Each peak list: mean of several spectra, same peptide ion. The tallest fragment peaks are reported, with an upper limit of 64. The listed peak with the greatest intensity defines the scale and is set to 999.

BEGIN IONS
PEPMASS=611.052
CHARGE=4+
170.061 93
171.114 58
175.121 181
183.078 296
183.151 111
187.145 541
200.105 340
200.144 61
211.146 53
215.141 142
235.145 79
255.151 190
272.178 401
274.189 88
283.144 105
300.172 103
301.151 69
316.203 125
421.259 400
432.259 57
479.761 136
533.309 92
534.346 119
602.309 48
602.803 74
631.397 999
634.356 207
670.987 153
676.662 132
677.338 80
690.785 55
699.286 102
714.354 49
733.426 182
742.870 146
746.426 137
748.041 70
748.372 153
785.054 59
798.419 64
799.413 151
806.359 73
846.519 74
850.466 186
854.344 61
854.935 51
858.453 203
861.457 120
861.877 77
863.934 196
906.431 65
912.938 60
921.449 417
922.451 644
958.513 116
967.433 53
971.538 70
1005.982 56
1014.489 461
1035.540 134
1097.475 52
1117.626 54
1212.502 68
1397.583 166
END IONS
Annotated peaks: 175.121 y1 | 183.078 b2-NH3 | 183.151 int. PI-CO | 187.145 int. TL-CO | 200.105 b2 | 211.146 int. PI | 215.141 int. TL | 272.178 int. LW-CO | 274.189 y2 | 283.144 b3-H2O | 300.172 int. LW | 301.151 b3 | 316.203 y5(2+) | 421.259 y3 | 534.346 y4 | 631.397 y5 | 676.662 y16(3+) | 714.354 y17(3+) | 742.870 y12(2+) | 746.426 y6 | 748.041 y18(3+) | 748.372 y18(3+) M+1 | 799.413 y13(2+) | 854.935 y14-H2O(2+) | 861.457 y7 | 863.934 y14(2+) | 912.938 y15-NH3(2+) | 921.449 y15(2+) | 1005.982 y16-NH3(2+) | 1014.489 y16(2+)
Proposed sequence: AQTLWDELSRHNEDDPIFVR
Assignment confidence: 99%
Modifications: none
Chemical formula: C107H161N31O35
Theoretical neutral mass: 2440.1771 Da
Matched intensity: 62%
Order taken from the database: A1-Q2, S9-E13

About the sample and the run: The sample originates from Escherichia coli. Fragmentation method: HCD.